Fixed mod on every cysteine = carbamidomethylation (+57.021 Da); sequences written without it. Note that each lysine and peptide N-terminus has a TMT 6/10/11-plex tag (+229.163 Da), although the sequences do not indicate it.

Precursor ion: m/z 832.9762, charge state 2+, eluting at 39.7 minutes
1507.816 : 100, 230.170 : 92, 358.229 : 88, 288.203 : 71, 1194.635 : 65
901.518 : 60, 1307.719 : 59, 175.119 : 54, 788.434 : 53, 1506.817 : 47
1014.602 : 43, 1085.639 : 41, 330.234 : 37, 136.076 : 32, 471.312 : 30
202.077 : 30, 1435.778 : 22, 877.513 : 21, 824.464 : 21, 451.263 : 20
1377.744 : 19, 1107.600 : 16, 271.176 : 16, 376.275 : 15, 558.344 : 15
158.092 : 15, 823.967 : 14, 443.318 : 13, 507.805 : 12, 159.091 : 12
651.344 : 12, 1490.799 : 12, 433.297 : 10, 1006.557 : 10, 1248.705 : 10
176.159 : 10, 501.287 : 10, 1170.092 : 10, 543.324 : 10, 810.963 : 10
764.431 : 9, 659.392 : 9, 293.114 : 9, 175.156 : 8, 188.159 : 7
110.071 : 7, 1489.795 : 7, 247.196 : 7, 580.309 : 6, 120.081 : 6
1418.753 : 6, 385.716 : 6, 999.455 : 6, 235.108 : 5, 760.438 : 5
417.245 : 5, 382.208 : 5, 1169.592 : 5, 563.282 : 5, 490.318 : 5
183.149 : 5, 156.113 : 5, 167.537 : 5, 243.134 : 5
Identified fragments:
m/z 175.119: y1
m/z 288.203: y2
m/z 417.245: y3
m/z 580.309: y4
m/z 651.344: y5
m/z 764.431: y6
m/z 877.513: y7
m/z 1006.557: y8
m/z 1107.600: y9
m/z 1194.635: y10
m/z 1307.719: y11
m/z 358.229: b1
m/z 471.312: b2
m/z 558.344: b3
m/z 659.392: b4
m/z 788.434: b5
m/z 901.518: b6
m/z 1014.602: b7
m/z 1085.639: b8
m/z 1248.705: b9
m/z 1377.744: b10
m/z 158.092: y1-NH3
m/z 271.176: y2-NH3
m/z 563.282: y4-NH3
m/z 330.234: a1
m/z 443.318: a2
m/z 760.438: a5
m/z 823.967: precursor-H2O 2+
m/z 824.464: precursor-NH3 2+
m/z 235.108: internal AY
m/z 243.134: internal EL
m/z 293.114: internal YE
m/z 136.076: immonium Y
m/z 230.170: tag ion
Call: QISTELLAYELR (confidence 99%)
Modifications: only the fixed ones
Chemical formula: C72[13C]4H126N17[15N]O23
Calculated mass: 1663.9348 Da
Bond coverage: 11 of 11
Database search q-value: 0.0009
Precursor neutral mass: 1663.938 Da
Stretches of unproven order: none

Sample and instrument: Sample species: Chryseobacterium sp. P567. Sample conditions: strain: WX1; material: cells; time: 24 h; medium: doxycycline degradation medium. Protein digestion was performed with trypsin. Acquisition details: instrument Orbitrap Exploris 480, fragmentation HCD.